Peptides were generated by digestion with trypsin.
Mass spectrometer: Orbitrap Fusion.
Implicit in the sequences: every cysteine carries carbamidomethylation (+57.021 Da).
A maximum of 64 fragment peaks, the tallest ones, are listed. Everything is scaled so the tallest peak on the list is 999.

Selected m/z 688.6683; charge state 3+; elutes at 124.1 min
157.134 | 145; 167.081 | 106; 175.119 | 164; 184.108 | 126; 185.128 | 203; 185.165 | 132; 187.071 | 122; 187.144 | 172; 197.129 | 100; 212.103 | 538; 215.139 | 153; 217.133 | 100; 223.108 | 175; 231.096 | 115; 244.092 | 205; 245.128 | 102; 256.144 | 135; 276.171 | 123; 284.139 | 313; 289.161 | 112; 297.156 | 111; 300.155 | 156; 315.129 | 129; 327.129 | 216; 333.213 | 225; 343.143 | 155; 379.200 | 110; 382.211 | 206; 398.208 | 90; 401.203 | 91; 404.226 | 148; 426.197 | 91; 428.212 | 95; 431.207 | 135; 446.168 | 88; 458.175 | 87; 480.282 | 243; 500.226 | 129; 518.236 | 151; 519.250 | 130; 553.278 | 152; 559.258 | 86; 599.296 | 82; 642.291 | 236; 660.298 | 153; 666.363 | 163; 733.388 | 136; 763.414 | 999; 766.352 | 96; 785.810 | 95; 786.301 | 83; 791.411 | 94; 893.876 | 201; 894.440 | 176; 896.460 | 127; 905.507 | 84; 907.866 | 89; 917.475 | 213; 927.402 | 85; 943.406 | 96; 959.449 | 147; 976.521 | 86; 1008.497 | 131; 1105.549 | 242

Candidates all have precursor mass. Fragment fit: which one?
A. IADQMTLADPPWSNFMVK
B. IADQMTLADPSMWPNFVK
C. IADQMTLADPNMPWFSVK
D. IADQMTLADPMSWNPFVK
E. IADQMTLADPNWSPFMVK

C - IADQMTLADPNMPWFSVK. The number of matched b and y ions is 9 for A, 10 for B, 14 for C, 10 for D and 10 for E.

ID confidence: 99%
Fragment ions: 333.213 is y3, 480.282 is y4, 666.363 is y5, 763.414 is y6, 382.211 is y6++, 1008.497 is y8, 1105.549 is y9, 553.278 is y9++, 185.128 is b2, 300.155 is b3, 428.212 is b4, 559.258 is b5, 660.298 is b6, 959.449 is b9, 642.291 is b6-H2O, 157.134 is a2, 315.129 is internal-ADQ, 327.129 is internal-DPN, 343.143 is internal-PNM, 401.203 is internal-TLAD, 431.207 is internal-PWF, 446.168 is internal-ADQM, 518.236 is internal-PWFS